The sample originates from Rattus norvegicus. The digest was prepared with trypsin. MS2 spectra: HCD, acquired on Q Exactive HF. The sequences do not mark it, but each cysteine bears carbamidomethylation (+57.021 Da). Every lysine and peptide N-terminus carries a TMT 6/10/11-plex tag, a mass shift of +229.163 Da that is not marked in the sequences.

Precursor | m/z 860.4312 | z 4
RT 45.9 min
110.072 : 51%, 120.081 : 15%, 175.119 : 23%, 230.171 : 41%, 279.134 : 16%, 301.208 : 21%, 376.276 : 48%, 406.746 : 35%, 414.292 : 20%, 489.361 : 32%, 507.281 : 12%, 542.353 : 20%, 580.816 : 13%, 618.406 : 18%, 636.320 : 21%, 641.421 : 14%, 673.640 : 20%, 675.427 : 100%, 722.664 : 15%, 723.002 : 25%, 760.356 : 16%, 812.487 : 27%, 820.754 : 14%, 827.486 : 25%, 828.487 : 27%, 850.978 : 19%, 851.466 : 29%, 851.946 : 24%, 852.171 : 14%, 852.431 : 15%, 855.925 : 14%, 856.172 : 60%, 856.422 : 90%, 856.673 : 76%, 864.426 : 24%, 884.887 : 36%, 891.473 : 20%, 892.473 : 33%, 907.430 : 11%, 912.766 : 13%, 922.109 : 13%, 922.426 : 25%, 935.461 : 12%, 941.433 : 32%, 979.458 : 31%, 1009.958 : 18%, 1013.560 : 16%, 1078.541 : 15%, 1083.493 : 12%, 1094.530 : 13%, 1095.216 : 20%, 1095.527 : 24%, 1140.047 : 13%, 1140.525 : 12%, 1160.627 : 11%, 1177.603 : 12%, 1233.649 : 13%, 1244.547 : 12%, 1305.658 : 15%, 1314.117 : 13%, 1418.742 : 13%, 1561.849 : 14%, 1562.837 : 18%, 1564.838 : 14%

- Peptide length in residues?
  25 amino acid residues.

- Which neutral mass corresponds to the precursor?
  The m/z less the proton mass (1.00728), all multiplied by 4, is 3437.696 Da.

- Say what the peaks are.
  110.072 = imm H, 120.081 = imm F, 230.171 = intact tag, 376.276 = y1, 406.746 = y5(2+), 489.361 = y2, 507.281 = y7(2+), 580.816 = y8(2+), 618.406 = y3, 636.320 = b4, 673.640 = b15(3+), 675.427 = y4, 722.664 = b16(3+), 723.002 = b16(3+)+i, 760.356 = b17(3+), 812.487 = y5, 820.754 = y18(3+), 855.925 = p-H2O(4+), 856.172 = p-NH3(4+), 856.422 = p-NH3(4+)+i, 856.673 = p-NH3(4+)+2i, 864.426 = b6, 884.887 = b13(2+), 922.109 = b21(3+), 941.433 = b14(2+), 979.458 = b7, 1009.958 = b15(2+), 1013.560 = y7, 1083.493 = b16(2+), 1140.047 = b17(2+), 1160.627 = y8, 1314.117 = b20(2+)

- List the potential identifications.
  FSGDLDDQTCREDLHFLFSNHGEIK (secure)

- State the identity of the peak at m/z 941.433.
  The ion at m/z 941.433 is b14(2+), corresponding to the first 14 residues (FSGDLDDQTCREDL), charge 2+.